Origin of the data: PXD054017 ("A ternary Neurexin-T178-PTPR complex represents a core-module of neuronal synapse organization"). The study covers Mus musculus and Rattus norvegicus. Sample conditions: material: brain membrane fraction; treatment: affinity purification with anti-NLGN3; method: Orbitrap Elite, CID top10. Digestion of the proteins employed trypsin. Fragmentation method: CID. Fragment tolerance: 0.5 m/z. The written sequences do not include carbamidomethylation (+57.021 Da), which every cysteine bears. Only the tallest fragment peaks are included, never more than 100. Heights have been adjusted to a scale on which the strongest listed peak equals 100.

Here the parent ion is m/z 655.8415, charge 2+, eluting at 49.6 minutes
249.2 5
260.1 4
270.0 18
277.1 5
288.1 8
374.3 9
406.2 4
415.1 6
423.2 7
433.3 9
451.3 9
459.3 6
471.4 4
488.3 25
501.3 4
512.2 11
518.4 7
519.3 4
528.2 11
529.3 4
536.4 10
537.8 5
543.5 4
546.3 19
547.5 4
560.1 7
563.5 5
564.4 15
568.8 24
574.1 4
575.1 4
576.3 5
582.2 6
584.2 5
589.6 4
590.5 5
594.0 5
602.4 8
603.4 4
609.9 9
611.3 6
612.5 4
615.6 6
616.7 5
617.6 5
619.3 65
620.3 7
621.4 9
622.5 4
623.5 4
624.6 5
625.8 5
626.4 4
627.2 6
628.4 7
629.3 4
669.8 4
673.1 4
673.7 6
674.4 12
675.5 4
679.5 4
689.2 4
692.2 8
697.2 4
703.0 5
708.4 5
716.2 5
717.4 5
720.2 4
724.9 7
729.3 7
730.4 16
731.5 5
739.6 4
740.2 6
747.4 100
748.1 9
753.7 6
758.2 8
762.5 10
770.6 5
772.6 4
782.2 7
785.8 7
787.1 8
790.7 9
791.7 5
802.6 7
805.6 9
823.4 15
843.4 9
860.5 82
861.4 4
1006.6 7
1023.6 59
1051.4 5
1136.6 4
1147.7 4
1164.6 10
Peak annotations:
- b(3)-H2O, 270.0
- b(3), 288.1
- y(3), 374.3
- a(4), 423.2
- b(4)-H2O, 433.3
- b(4), 451.3
- y(4), 488.3
- y(8)^2+, 512.2
- a(5), 536.4
- b(5)-H2O, 546.3
- b(5)-H2O 13C, 547.5
- b(5), 564.4
- y(9)^2+, 568.8
- y(5), 619.3
- y(5) 13C, 620.3
- b(6)-H2O, 674.4
- b(6)-H2O 13C, 675.5
- y(6)-NH3, 730.4
- y(6)-NH3 13C, 731.5
- y(6), 747.4
- b(7), 823.4
- y(7)-NH3, 843.4
- y(7), 860.5
- y(7) 13C, 861.4
- y(8), 1023.6
- b(9), 1051.4
- b(10), 1164.6
Suggested sequence: SSIYLQMNNLK
Certainty: 99%
Mods: none | Molecular formula: C57H95N15O18S | Monoisotopic mass: 1309.6700 Da | Intensity explained: 58% | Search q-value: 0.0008